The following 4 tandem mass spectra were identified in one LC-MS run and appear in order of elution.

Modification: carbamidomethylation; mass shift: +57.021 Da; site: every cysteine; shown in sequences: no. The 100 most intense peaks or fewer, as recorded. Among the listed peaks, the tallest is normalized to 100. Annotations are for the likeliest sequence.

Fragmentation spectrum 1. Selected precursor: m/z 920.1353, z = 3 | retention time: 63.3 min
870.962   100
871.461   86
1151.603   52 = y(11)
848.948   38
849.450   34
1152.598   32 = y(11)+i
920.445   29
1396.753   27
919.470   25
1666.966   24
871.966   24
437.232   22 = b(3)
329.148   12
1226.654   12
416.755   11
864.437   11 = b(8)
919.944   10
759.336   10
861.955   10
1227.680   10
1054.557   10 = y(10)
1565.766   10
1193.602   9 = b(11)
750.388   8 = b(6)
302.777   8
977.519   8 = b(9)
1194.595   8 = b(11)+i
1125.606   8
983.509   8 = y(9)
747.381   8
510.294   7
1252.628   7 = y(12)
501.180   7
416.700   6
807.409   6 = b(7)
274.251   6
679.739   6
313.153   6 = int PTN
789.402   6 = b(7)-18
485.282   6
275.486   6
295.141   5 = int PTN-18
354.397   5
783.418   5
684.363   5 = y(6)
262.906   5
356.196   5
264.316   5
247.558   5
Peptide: IWHIEAGGLSEPTNTPAGELTAHLDK with an M+1 precursor
Confidence in the match: 85%
Chemical formula: C122H189N33O40

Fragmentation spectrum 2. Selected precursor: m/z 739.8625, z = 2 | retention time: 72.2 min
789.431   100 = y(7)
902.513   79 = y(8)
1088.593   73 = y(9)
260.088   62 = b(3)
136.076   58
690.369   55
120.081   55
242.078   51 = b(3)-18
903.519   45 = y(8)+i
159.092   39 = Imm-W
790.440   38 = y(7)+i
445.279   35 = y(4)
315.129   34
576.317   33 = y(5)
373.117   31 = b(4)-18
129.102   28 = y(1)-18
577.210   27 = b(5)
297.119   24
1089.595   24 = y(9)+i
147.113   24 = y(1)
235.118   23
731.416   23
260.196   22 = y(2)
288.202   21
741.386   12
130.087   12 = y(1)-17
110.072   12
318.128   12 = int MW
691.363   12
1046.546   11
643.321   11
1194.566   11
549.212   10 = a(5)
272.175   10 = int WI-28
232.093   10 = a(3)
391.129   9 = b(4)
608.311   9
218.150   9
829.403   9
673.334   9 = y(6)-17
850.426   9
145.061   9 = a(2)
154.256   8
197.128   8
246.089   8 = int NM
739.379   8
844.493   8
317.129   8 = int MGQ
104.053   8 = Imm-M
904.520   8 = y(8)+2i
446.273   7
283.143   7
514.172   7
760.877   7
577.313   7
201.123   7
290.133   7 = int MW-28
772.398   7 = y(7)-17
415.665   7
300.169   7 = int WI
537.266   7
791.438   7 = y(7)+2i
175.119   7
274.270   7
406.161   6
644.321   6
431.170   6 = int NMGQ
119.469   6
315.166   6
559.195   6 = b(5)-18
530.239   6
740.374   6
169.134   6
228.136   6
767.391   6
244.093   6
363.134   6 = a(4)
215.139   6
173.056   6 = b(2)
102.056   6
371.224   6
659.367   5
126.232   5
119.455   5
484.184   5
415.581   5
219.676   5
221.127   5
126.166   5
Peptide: N(deam)GSMWIVNMGQLK
Confidence in the match: 99%
Chemical formula: C64H103N17O19S2

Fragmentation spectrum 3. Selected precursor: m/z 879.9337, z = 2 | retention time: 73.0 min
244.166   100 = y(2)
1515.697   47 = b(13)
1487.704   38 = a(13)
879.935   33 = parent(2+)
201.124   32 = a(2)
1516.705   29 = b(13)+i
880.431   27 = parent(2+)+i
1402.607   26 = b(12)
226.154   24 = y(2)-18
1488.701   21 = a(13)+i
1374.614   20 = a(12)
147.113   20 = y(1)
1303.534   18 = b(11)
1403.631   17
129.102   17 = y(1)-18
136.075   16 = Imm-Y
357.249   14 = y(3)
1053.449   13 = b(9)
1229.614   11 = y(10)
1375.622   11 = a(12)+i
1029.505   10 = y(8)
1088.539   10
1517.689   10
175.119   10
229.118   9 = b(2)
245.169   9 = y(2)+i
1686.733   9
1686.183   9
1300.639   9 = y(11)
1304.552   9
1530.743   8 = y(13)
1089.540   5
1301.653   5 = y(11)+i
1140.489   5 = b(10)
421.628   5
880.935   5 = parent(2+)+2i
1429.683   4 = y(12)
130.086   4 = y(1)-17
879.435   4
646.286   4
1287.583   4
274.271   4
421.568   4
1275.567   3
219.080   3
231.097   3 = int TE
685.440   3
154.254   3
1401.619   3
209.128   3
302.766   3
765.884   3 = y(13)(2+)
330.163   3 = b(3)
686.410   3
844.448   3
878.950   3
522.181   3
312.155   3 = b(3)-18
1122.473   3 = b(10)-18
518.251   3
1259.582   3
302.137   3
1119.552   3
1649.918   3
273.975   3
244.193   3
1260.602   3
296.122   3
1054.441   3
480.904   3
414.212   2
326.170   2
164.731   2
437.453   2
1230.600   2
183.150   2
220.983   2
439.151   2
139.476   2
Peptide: DITEASIWDSYVLPK plus a sodium ion in place of a proton (+21.982 Da), site not determined
Confidence in the match: 90%

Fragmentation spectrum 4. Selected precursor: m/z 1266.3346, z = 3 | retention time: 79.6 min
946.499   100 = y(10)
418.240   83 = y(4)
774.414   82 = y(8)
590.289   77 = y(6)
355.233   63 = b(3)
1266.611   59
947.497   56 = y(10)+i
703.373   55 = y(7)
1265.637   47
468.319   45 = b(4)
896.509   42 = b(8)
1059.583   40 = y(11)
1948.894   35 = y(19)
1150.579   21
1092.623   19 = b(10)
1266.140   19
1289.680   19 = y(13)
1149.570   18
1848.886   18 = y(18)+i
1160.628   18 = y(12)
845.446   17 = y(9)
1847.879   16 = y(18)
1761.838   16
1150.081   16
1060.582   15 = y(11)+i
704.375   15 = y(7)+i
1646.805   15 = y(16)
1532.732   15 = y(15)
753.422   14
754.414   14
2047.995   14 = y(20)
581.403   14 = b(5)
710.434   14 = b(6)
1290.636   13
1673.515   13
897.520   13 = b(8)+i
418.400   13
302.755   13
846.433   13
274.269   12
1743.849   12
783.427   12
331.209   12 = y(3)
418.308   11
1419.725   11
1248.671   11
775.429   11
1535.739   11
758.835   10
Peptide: LLQIIEGEPVLTGDVAVVTSNNNEETITAALGDSGVR with an M+2 precursor
Confidence in the match: 99%
Chemical formula: C162H272N44O60

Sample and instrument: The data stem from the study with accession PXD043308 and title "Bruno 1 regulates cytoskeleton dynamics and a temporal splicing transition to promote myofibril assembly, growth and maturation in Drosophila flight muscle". Sample from Drosophila melanogaster. Conditions of this sample: material: flight muscle. Enzymatic digestion was performed using trypsin. Recorded with HCD fragmentation (instrument: Q Exactive HF).